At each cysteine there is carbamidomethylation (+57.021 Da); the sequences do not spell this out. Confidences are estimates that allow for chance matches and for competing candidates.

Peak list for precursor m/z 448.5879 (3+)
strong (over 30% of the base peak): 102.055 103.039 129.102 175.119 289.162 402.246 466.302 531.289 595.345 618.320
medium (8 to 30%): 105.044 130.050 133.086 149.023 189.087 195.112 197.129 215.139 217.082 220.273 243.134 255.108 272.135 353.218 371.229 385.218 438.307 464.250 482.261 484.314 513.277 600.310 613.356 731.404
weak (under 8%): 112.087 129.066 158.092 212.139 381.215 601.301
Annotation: a1 = 102.06; immonium R-NH3 = 112.09; y1-NH3 = 158.09; y1 = 175.12; internal SE-CO = 189.09; a2 = 215.14; internal SE = 217.08; b2 = 243.13; y2-NH3 = 272.14; y2 = 289.16; b3-H2O = 353.22; b3 = 371.23; y3-NH3 = 385.22; y3 = 402.25; b4-H2O = 466.30; b4 = 484.31; y4-H2O = 513.28; y4 = 531.29; b5-H2O = 595.35; y5-H2O = 600.31; b5 = 613.36; y5 = 618.32; y6 = 731.40
First choice: EIKIEISELNR, 99%
Modifications: none; Precursor error: -2.8 ppm; Share of listed intensity explained: 69%; Measured neutral mass: 1342.742 Da

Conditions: The sample is from Toxoplasma gondii RH. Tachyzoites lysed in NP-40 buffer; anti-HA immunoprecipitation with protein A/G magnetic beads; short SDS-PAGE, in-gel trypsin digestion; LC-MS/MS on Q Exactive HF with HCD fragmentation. Recorded for this sample: strain: RH TIR1; material: tachyzoites grown in human foreskin fibroblasts; genotype: parental (RHTIR1); treatment: no auxin (IAA); time: 48 h post-infection; extract: anti-HA immunoprecipitate. Digest: trypsin. The measurements used Q Exactive HF as the mass spectrometer and HCD for fragmentation.